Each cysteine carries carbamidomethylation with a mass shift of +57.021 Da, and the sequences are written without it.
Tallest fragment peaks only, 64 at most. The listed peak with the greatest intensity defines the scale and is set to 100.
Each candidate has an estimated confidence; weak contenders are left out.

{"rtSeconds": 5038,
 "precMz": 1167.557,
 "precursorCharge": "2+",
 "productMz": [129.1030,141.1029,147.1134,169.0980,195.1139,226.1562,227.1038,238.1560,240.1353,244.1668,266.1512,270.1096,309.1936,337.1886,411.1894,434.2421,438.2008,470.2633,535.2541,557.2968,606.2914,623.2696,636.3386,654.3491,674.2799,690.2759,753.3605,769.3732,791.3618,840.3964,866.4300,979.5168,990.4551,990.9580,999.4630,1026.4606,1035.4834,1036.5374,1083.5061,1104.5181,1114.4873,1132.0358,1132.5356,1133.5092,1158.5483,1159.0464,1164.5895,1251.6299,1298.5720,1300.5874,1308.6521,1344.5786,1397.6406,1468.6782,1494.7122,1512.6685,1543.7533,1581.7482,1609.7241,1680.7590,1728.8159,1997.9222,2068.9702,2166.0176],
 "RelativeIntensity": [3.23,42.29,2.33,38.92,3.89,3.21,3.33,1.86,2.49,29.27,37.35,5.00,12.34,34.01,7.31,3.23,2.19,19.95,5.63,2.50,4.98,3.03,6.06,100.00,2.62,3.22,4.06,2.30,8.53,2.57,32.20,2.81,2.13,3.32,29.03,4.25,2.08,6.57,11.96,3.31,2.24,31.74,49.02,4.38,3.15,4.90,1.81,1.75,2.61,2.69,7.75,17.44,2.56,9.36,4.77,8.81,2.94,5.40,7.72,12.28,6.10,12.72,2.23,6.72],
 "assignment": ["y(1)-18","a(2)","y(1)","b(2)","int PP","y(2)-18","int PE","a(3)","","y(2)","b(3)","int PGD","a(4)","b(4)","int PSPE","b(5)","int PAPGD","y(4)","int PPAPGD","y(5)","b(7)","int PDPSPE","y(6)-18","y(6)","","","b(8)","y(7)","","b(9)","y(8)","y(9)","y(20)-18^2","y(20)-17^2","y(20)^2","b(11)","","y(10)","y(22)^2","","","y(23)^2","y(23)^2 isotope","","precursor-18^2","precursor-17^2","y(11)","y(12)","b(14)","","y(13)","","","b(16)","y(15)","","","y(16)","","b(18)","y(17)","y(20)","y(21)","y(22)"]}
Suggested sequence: APPAPGDFSGEGSQGLPDPSPEPK
Estimated probability: 99%
PTMs: none | Chemical formula: C102H152N26O37 | Calculated mass: 2333.0812 Da | From protein: Thymidine phosphorylase (TYMP, P19971) | Residues: 11-34 | Taxon: Homo sapiens | Neutral mass: 2333.099 Da | Stretches of unproven order: G6-D7, G10-E11, P21-E22

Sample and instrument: The biological source of the sample is Homo sapiens. Recorded for this sample: material: saliva; clinical group: healthy; fraction: 2. These are HCD spectra.